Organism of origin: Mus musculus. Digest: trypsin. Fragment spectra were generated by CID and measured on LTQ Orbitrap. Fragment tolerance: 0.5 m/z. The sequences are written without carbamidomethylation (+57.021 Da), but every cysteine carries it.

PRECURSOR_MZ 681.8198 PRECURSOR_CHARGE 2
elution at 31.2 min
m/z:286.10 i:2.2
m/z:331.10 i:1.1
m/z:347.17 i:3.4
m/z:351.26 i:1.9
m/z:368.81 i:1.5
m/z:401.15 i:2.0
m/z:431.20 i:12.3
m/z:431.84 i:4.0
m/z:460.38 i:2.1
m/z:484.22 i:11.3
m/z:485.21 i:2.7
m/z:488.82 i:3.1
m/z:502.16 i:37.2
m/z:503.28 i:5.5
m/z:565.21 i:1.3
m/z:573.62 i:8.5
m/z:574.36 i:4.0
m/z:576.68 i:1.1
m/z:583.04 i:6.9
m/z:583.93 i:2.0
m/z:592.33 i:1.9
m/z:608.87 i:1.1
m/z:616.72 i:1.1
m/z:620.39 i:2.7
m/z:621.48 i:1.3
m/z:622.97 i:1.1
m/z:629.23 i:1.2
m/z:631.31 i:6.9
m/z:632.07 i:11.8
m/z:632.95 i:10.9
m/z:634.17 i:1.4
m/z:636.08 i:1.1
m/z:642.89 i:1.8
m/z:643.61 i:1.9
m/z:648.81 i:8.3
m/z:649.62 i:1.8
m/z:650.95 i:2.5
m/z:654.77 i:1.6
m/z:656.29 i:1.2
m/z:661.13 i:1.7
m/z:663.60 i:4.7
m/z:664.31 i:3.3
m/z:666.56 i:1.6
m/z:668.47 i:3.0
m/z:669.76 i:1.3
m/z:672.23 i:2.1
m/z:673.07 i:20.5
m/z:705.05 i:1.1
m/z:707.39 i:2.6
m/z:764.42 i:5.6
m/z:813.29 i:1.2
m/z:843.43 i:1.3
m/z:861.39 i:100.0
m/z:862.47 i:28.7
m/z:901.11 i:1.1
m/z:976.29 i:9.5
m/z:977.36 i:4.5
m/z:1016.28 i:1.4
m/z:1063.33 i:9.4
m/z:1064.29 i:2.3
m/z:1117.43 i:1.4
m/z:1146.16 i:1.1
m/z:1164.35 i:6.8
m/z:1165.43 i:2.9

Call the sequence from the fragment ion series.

With a charge of 2+, the precursor at m/z 681.8198 amounts to 1361.625 Da as a neutral molecule.

From the C-terminus, the y series, with water plus one proton (19.018) as its origin:
y? 347.17: +328.15 = an unassigned stretch
y? 460.38: +113.21 = L/I
y? 620.39: +160.01 = C(+57.02)
y? 707.39: +87.00 = S
y? 764.42: +57.03 = G
y? 861.39: +96.97 = P
y? 976.29: +114.90 = D
y? 1063.33: +87.04 = S
y? 1164.35: +101.02 = T
Delta mass, final y ion to intact peptide (MH+): 198.28 = a gap that may be P + T, or V + V (this step gives no order)

Result: [198.28 Da]TSDPGSCL[328.15 Da], incomplete where a mass is shown. L = Leu or Ile.

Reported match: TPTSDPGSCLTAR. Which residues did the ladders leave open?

TP accounts for the 198.28 gap (calc. 198.100).
TAR accounts for the 328.15 gap (calc. 328.186).
Peptide mass: 1361.625 Da (calculated).

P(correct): 99%
Peak labels:
- y_3, 347.17
- y_8^2+, 431.20
- y_4, 460.38
- b_5-18, 484.22
- b_5-18 iso1, 485.21
- y_9^2+, 488.82
- b_5, 502.16
- b_5 iso1, 503.28
- y_11-18^2+, 573.62
- y_5, 620.39
- y_5 iso1, 621.48
- y_12^2+, 631.31
- precursor-18^2+, 673.07
- y_6, 707.39
- y_7, 764.42
- y_8, 861.39
- y_8 iso1, 862.47
- y_9, 976.29
- y_9 iso1, 977.36
- y_10, 1063.33
- y_10 iso1, 1064.29
- y_11, 1164.35
- y_11 iso1, 1165.43